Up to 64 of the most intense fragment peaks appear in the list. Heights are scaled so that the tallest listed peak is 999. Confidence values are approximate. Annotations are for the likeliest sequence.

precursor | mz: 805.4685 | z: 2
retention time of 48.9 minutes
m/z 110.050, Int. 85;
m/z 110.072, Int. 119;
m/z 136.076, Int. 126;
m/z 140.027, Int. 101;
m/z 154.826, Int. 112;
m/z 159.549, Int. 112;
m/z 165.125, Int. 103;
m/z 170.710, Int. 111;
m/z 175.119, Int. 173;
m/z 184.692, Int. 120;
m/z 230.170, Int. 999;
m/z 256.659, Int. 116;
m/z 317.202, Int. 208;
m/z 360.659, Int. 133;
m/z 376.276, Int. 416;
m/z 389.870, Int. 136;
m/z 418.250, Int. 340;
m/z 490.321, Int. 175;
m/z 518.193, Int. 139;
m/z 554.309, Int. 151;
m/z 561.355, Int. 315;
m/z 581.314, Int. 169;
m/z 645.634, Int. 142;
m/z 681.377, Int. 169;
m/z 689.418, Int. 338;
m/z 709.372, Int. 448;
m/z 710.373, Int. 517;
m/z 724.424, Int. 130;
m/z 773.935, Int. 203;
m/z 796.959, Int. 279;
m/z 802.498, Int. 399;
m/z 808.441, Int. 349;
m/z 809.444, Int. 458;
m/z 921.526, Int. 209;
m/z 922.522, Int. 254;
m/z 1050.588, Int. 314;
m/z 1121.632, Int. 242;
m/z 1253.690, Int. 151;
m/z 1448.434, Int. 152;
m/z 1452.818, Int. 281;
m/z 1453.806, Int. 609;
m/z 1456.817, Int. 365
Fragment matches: {"y1 +K[+229.1629]": 376.276, "y2 +N": 490.321, "y3 +A": 561.355, "y4 +Q": 689.418, "y5 +L": 802.498, "b1 +[+229.1629]-S": 317.202, "b2 +T": 418.250, "b3 +Y": 581.314, "b4 +Q": 709.372, "b5 +V": 808.441, "b6 +L": 921.526, "a4": 681.377, "prec-NH3++": 796.959, "imm(Y)": 136.076, "cleaved tag": 230.170}
Ranked matches:
1) [+229.1629]-STYQVLQANK[+229.1629], probability 99%
Modified residues: a TMT 6/10/11-plex tag on the N-terminus and a TMT 6/10/11-plex tag on K10; Calculated mass: 1608.9241 Da; Bond coverage: 9 of 9; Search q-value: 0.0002; Protein match: EGF-like domain-containing protein (LRP2, A0ABI8A380); Position in protein: 1664-1673; Order not fixed by the main ion series: none

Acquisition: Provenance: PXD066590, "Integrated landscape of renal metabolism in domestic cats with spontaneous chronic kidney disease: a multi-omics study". Species of origin: Felis catus. Sample conditions: material: kidney medulla. The protein sample was treated with trypsin for digestion. The instrument was Orbitrap Fusion Lumos.